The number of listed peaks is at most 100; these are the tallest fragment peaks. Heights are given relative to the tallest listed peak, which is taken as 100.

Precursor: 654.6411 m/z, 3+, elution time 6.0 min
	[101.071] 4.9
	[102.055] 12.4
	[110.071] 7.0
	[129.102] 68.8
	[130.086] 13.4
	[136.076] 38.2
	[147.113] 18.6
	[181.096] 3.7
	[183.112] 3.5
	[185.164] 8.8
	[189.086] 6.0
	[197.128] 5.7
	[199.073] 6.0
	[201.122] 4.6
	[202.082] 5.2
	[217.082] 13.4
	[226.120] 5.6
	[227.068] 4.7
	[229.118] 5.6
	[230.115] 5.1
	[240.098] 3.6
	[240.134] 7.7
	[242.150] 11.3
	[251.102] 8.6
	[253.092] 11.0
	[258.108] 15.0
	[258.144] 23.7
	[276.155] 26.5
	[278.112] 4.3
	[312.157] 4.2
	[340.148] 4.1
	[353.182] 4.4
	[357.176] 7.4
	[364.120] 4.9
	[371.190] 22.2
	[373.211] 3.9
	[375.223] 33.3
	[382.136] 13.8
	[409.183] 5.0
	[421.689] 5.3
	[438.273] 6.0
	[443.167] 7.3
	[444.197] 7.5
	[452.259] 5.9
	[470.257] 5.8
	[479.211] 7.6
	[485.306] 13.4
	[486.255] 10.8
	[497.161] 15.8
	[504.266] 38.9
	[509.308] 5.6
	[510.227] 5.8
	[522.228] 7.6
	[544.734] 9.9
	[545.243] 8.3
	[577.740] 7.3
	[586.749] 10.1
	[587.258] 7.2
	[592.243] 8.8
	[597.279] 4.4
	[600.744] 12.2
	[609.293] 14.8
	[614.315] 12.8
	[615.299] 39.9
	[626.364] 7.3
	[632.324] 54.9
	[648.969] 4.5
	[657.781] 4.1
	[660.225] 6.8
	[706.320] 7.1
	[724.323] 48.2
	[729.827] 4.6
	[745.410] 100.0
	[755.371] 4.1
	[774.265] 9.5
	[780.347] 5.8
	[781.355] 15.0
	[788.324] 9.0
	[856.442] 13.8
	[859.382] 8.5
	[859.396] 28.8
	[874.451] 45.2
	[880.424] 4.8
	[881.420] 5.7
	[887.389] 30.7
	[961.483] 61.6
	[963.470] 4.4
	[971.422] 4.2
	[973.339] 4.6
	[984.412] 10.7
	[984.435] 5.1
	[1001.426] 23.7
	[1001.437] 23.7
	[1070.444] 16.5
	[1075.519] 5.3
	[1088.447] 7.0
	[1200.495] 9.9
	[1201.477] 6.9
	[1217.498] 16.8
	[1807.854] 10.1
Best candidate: VKDHEDYNSELQEVEK (confidence 99%)
Mods: none
Elemental formula: C83H128N22O33
Calculated mass: 1960.9014 Da
Error: +0.0 ppm
Intensity explained: 76%
Fragment assignments: y1 147.113 | y2 276.155 | y3 375.223 | y4 504.266 | y5 632.324 | y6 745.410 | y6++ 373.211 | y7 874.451 | y8 961.483 | y9 1075.519 | b5 609.293 | b6 724.323 | b7 887.389 | b7++ 444.197 | b8 1001.437 | b9++ 544.734 | b10 1217.498 | b12++ 729.827 | y1-H2O 129.102 | y1-NH3 130.086 | y2-H2O 258.144 | y4-H2O 486.255 | y5-H2O 614.315 | y5-NH3 615.299 | y7-H2O 856.442 | b6-H2O 706.320 | b8-NH3 984.412 | b9-H2O 1070.444 | b10-NH3++ 600.744 | a7 859.396 | prec-NH3+++ 648.969 | int. SE-CO 189.086 | int. SE-H2O 199.073 | int. EV-CO 201.122 | int. NS 202.082 | int. SE 217.082 | int. EV 229.118 | int. QE-CO 230.115 | int. QE-H2O 240.098 | int. LQ 242.150 | int. DH 253.092 | int. QE 258.108 | int. YN 278.112 | int. ELQ-H2O 353.182 | int. QEV 357.176 | int. ELQ 371.190 | int. DHE 382.136 | int. LQEV 470.257 | int. DHED 497.161 | int. KDHE 510.227 | immonium Q 101.071 | immonium E 102.055 | immonium H 110.071 | immonium Y 136.076

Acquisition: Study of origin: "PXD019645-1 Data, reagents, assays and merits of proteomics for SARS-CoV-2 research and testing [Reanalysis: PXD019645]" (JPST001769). Proteolysis: trypsin. Note that the instrument was Orbitrap Fusion Lumos.